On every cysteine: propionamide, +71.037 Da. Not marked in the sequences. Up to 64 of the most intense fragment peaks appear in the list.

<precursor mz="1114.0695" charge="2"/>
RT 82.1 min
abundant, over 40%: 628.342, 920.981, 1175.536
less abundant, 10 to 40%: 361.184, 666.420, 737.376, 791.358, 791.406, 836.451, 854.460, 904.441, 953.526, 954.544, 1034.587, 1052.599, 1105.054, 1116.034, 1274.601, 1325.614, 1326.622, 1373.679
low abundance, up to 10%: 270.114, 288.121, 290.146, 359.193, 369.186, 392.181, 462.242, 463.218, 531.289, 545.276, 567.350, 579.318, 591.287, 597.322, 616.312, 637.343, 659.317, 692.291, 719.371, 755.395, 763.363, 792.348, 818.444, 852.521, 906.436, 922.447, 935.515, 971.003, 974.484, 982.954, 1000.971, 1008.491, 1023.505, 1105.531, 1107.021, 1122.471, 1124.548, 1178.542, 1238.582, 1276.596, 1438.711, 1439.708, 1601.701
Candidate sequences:
#1 EASVPLGTVVVPGDSDLELCR (confidence 0.98)
Bond coverage: 10 of 20 | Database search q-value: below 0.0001 | Species: Homo sapiens | Precursor neutral mass: 2226.124 Da
Fragment ions: y3 = 462.242, y4 = 591.287, y7 = 906.436, y10 = 1175.536, y11 = 1274.601, y12 = 1373.679, y17^2+ = 920.981, b3 = 288.121, b6 = 597.322, b8 = 755.395, b9 = 854.460, b10 = 953.526, b11 = 1052.599, b6-H2O = 579.318, b8-H2O = 737.376, b9-H2O = 836.451, b10-H2O = 935.515, b11-H2O = 1034.587, precursor-H2O^2+ = 1105.054, int. PLGTVV = 567.350
Likely also present: DLYANNVLSGGTTMYPGIADR [z=2] - y2 = 290.146, y3 = 361.184, b3 = 392.181, b4 = 463.218, y5 = 531.289, y6 = 628.342, y7 = 791.406, y8 = 922.447, y12 = 1238.582, y13 = 1325.614

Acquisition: Derived from Homo sapiens. Experimental condition: material: cerebral cortex; clinical group: Alzheimer disease; extract: sarkosyl-insoluble fraction. Protease for the digest: trypsin. MS used: timsTOF Pro.